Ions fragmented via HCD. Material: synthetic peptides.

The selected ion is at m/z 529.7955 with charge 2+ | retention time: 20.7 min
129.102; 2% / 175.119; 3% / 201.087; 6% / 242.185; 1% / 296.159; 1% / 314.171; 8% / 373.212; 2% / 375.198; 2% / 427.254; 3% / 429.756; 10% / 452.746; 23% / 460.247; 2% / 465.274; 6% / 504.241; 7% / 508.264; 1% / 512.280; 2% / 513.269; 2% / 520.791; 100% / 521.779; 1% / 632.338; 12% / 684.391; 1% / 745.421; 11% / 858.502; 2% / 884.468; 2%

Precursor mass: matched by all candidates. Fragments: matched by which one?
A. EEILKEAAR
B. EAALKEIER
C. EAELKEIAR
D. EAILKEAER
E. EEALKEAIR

Pick D, EAILKEAER.

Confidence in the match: high
Annotation: 175.119: y1, 201.087: b2, 242.185: int LK, 296.159: b3-18, 314.171: b3, 373.212: y6(2+), 375.198: y3, 427.254: b4, 429.756: y7(2+), 465.274: y8(2+), 504.241: y4, 520.791: p-18(2+), 632.338: y5, 684.391: b6, 745.421: y6, 858.502: y7, 884.468: b8